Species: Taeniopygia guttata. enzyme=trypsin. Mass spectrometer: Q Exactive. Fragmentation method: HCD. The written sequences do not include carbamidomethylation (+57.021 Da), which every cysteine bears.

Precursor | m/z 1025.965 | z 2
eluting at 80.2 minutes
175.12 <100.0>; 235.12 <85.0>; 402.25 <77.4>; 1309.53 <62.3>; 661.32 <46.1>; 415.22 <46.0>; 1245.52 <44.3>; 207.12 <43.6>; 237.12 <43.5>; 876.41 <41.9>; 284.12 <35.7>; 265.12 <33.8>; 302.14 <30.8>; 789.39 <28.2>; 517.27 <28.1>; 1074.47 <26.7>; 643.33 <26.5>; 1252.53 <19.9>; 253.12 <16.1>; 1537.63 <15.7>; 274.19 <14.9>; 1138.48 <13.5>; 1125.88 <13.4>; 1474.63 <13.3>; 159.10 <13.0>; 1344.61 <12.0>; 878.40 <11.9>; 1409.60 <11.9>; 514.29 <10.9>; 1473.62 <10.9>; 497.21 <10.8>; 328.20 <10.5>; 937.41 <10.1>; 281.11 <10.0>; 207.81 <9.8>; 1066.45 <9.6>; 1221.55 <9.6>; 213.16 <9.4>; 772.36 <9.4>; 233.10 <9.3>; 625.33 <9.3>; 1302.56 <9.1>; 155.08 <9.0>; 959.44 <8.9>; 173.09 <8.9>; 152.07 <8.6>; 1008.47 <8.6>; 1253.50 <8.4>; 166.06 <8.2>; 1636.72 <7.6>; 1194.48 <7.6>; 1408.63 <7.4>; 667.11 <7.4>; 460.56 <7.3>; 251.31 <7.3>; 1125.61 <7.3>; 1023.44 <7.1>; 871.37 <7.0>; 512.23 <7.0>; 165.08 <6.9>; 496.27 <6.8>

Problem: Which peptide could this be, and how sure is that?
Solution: ATELVEVGGEEGENSDLM[Oxidation]R
Estimated confidence: 99%

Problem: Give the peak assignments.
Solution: 175.12 y1+, 937.41 y8+, 1066.45 y9+, 1252.53 y11+, 1309.53 y12+, 1408.63 y13+, 1537.63 y14+, 1636.72 y15+, 173.09 b2+, 302.14 b3+, 415.22 b4+, 514.29 b5+, 643.33 b6+, 1344.61 y13-CH4SO+, 155.08 b2-H2O+, 284.12 b3-H2O+, 496.27 b5-H2O+, 625.33 b6-H2O+

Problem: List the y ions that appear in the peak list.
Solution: y1, y8, y9, y11, y12, y13, y14 and y15.

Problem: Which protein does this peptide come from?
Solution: Caveolae associated protein 1 (CAVIN1, A0A674GSX6), residues 322 to 340.

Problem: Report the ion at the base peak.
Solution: At m/z 175.12 the ion is y1+, which denotes the last residue (R), charge 1+.

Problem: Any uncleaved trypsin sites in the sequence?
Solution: Zero missed sites.